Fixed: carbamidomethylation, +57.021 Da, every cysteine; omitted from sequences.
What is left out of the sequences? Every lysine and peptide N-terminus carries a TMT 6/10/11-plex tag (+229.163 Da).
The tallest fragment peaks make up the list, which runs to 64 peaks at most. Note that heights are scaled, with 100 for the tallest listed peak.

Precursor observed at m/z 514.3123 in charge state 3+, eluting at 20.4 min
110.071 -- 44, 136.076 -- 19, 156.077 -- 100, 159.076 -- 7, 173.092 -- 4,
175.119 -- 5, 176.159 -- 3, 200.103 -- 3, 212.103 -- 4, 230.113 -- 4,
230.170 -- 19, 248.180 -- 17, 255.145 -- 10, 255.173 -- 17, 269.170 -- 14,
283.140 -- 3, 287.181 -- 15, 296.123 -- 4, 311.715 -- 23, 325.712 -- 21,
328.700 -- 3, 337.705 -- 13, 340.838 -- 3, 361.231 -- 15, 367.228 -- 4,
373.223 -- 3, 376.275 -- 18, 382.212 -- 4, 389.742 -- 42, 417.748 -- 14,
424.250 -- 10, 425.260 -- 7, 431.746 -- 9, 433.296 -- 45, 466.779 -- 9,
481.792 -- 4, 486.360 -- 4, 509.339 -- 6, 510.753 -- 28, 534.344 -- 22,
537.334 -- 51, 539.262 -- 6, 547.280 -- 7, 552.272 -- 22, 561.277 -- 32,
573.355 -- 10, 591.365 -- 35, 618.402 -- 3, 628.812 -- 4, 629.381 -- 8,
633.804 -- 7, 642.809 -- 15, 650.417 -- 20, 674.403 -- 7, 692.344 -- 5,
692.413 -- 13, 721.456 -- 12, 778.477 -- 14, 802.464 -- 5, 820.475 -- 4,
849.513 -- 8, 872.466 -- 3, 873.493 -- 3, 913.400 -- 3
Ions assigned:
| m/z | ion |
|---|---|
| 110.071 | imm H |
| 159.076 | internal-TG |
| 173.092 | internal-AT |
| 200.103 | internal-AGA |
| 212.103 | internal-GAT-H2O |
| 230.113 | internal-GAT |
| 230.170 | tag ion |
| 269.170 | b3^2+ |
| 287.181 | y4-H2O^2+ |
| 325.712 | b4^2+ |
| 337.705 | y5-H2O^2+ |
| 361.231 | b5^2+ |
| 367.228 | b1 |
| 373.223 | y6-H2O^2+ |
| 376.275 | y1 |
| 389.742 | b6^2+ |
| 424.250 | b2 |
| 425.260 | b7^2+ |
| 433.296 | y2 |
| 466.779 | b8-H2O^2+ |
| 509.339 | a3 |
| 534.344 | y3 |
| 537.334 | b3 |
| 573.355 | y4-H2O |
| 591.365 | y4 |
| 650.417 | b4 |
| 674.403 | y5-H2O |
| 692.413 | y5 |
| 721.456 | b5 |
| 778.477 | b6 |
| 802.464 | y7-H2O |
| 820.475 | y7 |
| 849.513 | b7 |
| 873.493 | y8-H2O |
Match: HGLIAGATGTGK
Certainty: 99%
Other possibilities: none in contention
Molecular formula: C62[13C]8H119N17[15N]2O19; Theoretical neutral mass: 1539.9139 Da; Precursor error: +0.8 ppm; Backbone bonds with an ion: 11 of 11; Neutral mass: 1539.915 Da

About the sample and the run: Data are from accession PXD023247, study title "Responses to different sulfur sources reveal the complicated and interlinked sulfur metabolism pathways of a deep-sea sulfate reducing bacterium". In terms of species, the sample is from Oceanidesulfovibrio marinus. Conditions of this sample: run type: fraction series; strain: CS1; material: cells. The peptides result from digestion with trypsin. Fragment spectra were generated by HCD and measured on Q Exactive Plus.